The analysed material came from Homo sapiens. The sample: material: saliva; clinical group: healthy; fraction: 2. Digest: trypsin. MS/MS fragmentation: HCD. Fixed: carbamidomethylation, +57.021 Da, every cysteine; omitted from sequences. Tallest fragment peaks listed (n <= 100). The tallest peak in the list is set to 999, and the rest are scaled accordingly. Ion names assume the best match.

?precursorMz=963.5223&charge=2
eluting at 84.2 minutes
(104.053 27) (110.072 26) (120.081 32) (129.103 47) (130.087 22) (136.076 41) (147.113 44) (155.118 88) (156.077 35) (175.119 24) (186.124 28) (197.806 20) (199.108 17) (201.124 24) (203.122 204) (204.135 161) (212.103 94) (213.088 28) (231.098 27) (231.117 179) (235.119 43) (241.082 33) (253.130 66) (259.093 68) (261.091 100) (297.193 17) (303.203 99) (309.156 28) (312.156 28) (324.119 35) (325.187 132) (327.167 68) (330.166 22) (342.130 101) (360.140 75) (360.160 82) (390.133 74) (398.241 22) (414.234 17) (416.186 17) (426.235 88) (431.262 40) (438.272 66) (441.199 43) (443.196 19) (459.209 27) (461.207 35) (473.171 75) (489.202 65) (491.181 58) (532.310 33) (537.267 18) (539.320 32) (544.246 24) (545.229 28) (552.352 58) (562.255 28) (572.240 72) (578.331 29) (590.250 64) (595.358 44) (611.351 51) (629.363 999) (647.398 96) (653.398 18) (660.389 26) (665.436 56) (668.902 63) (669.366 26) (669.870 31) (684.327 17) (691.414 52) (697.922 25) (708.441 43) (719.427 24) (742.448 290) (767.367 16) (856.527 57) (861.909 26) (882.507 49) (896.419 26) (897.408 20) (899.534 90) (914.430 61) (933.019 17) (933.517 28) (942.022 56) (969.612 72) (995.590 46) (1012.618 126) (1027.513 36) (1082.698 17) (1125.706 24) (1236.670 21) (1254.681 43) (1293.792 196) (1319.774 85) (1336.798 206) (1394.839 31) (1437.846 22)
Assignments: 629.363 -> y6 | 742.448 -> y7 | 1336.798 -> y12 | 203.122 -> a2 | 231.117 -> b2 | 204.135 -> y2 | 325.187 -> internal-PNI | 1012.618 -> y9 | 342.130 -> internal-EET-H2O | 261.091 -> internal-ME | 303.203 -> y3 | 212.103 -> internal-PN | 899.534 -> y8 | 426.235 -> internal-TPNI | 1319.774 -> y12-NH3 | 360.160 -> b3 | 360.140 -> internal-EET | 390.133 -> internal-MEE | 572.240 -> b5-H2O | 327.167 -> internal-PTQ | 259.093 -> internal-EE | 438.272 -> internal-PNIL | 489.202 -> b4 | 590.250 -> b5 | 668.902 -> y12^2 | 914.430 -> b8 | 491.181 -> internal-MEET | 611.351 -> y6-H2O | 882.507 -> y8-NH3 | 129.103 -> y1-H2O | 995.590 -> y9-NH3 | 147.113 -> y1 | 595.358 -> internal-PNILR(+0.98) | 708.441 -> internal-PNILR(+0.98)I | 431.262 -> y4 | 1027.513 -> b9 | 461.207 -> a4 | 241.082 -> internal-EE-H2O | 532.310 -> y5 | 186.124 -> y2-H2O | 562.255 -> a5 | 213.088 -> internal-ET-H2O | 309.156 -> internal-PTQ-H2O | 231.098 -> internal-ET | 104.053 -> imm. M | 660.389 -> y12-NH3^2 | 896.419 -> b8-H2O | 719.427 -> y13^2 | 1125.706 -> y10 | 130.087 -> y1-NH3 | 1437.846 -> y13 | 897.408 -> b8-NH3 | 199.108 -> internal-TP | 414.234 -> y4-NH3
Match: VMEETPNILR(+0.98)IPTQVGK
Assignment confidence: very strong, 99%
Other contenders: n/a
PTMs: citrullination on R10; Calculated monoisotopic mass: 1925.0292 Da; Backbone bonds with an ion: 14 of 16; From protein: Rab11 family-interacting protein 1 (RAB11FIP1, Q6WKZ4); Protein's organism: Homo sapiens; Precursor neutral mass: 1925.030 Da; Stretches of unproven order: V1-M2, P6-N7